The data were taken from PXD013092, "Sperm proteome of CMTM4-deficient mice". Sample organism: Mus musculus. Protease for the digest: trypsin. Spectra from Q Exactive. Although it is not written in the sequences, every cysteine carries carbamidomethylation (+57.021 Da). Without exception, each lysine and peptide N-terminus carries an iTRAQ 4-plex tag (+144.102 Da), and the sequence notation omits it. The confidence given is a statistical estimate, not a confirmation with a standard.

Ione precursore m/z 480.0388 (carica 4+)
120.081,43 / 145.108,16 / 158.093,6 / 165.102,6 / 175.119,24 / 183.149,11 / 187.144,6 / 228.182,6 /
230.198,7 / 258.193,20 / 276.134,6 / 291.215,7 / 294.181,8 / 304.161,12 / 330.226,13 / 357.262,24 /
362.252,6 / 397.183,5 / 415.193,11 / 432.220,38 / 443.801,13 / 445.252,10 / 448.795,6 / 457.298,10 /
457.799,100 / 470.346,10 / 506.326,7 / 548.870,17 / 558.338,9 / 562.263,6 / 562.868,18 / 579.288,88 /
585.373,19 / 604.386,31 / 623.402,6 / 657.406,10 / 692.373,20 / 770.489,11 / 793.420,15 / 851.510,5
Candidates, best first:
* LVIN[Deamidated]GKPITIFQER (very strong)
Modifications: deamidation on N4; Chemical formula: C83[13C]6H149N21[15N]2O23; Calculated mass: 1916.1339 Da; Matched intensity: 81%; Bond coverage: 12 of 13; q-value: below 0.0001; Order taken from the database: G5-K6
Peak assignments: {"120.081": "imm F", "145.108": "cleaved tag", "158.093": "y1-NH3", "175.119": "y1", "230.198": "a1", "258.193": "b1", "276.134": "internal-FQ", "304.161": "y2", "330.226": "internal-GK", "357.262": "b2", "415.193": "y3-NH3", "432.220": "y3", "445.252": "internal-N[Deamidated]GK", "448.795": "b6-H2O²⁺", "457.799": "b6²⁺", "470.346": "b3", "506.326": "b7²⁺", "558.338": "internal-IN[Deamidated]GK", "562.263": "y4-NH3", "562.868": "b8²⁺", "579.288": "y4", "585.373": "b4", "604.386": "b9-H2O²⁺", "692.373": "y5", "793.420": "y6"}